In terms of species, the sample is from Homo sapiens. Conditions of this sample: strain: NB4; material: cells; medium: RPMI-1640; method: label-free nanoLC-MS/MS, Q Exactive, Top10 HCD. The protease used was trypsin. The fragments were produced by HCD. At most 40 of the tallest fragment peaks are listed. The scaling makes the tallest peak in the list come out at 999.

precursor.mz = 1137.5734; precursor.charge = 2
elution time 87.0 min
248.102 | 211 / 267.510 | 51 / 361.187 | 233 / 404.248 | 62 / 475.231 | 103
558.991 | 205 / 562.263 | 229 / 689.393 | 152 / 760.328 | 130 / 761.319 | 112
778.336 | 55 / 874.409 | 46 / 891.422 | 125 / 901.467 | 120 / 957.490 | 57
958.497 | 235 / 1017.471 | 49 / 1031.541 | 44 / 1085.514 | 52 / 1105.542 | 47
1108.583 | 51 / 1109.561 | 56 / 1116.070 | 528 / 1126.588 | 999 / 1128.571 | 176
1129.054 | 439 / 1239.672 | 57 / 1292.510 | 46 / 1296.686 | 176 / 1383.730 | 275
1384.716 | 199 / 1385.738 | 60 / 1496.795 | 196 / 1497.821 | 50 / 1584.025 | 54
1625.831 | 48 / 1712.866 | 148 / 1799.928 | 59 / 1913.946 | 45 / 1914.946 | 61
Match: [Carbamyl]-GFLNSSELSGLPAGPDREGSLK
Probability correct: 99%
Runners-up: n/a
Elemental formula: C97H156N28O35; Calculated monoisotopic mass: 2273.1288 Da; Precursor error: +1.5 ppm; Backbone bonds with an ion: 14 of 21; Protein's organism: Homo sapiens
Assigned peaks: 404.25 -> y4; 689.39 -> y6 +RE; 901.47 -> y8 +PD; 958.50 -> y9 +G; 1126.59 -> y11 +PA; 1239.67 -> y12 +L; 1296.69 -> y13 +G; 1383.73 -> y14 +S; 1496.80 -> y15 +L; 1625.83 -> y16 +E; 1712.87 -> y17 +S; 1799.93 -> y18 +S; 1913.95 -> y19 +N; 957.49 -> y19^2; 248.10 -> b2 +[Carbamyl]-GF; 361.19 -> b3 +L; 475.23 -> b4 +N; 562.26 -> b5 +S; 778.34 -> b7 +SE; 891.42 -> b8 +L; 1108.58 -> y11-H2O; 1109.56 -> y11-NH3; 760.33 -> b7-H2O; 761.32 -> b7-NH3; 874.41 -> b8-NH3; 1017.47 -> b10-H2O; 1128.57 -> prec-H2O^2; 1129.05 -> prec-NH3^2; 1914.95 -> y19 M+1